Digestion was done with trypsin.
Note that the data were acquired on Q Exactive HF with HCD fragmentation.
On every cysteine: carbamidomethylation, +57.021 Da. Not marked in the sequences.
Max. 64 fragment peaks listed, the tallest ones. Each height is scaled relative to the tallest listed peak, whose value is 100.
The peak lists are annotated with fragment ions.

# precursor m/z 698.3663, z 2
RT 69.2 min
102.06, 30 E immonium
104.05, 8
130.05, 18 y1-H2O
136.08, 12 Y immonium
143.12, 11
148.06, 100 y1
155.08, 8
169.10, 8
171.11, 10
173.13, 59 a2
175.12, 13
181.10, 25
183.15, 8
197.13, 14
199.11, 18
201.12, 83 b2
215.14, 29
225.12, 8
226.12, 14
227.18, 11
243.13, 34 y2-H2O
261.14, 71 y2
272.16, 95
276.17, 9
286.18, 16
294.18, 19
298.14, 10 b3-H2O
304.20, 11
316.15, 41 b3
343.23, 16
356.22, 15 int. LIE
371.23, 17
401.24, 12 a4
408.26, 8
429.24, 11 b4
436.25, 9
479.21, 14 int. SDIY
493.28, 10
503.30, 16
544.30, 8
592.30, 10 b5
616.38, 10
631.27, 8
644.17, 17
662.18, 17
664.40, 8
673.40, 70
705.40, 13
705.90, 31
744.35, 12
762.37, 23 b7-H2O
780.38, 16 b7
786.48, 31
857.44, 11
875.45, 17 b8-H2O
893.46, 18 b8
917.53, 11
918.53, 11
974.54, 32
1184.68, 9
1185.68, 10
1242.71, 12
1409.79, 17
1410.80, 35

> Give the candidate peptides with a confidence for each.
* ISDIYSTLIEIE: very strong
Probable co-eluting peptide: TVAVPTIPAGPLGMLGINITR (3+), giving y1 175.12, b3 272.16, y2 276.17, b4 371.23, y4 503.30, y5 616.38, y6 673.40, y7 786.48, y8 917.53, y9 974.54, y11 1184.68, y14 1409.79